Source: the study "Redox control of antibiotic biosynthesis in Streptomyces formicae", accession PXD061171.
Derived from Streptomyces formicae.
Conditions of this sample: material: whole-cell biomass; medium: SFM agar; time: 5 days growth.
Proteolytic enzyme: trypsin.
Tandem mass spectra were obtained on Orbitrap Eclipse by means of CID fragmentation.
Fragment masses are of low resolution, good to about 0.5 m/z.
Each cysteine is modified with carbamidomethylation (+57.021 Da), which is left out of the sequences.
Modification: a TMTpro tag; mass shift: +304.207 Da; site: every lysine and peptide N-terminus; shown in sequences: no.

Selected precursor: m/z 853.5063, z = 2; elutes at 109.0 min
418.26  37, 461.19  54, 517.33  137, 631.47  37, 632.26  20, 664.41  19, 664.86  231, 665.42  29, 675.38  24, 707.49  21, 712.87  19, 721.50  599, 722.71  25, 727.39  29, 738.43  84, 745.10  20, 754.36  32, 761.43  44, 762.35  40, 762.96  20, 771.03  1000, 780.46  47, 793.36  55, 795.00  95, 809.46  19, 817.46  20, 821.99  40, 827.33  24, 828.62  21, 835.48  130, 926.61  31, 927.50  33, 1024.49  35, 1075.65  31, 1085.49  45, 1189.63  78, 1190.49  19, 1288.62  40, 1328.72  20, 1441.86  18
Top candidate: IVPLTGSLNEIVF, probability 90%
Molecular formula: C74[13C]7H133N15[15N]2O22
Matched intensity: 14%
Backbone bonds with an ion: 7 of 12
Precursor neutral mass: 1704.998 Da
Cleavage: one end was not made by the enzyme
Peaks accounted for: [(517.33, "b2+"), (1189.63, "y11+"), (1085.49, "b8+"), (1288.62, "y12+"), (418.26, "b1+"), (1075.65, "y10-NH3+"), (727.39, "b4+"), (828.62, "b5+"), (1328.72, "b10+"), (1190.49, "y11+ iso1"), (1441.86, "b11+")]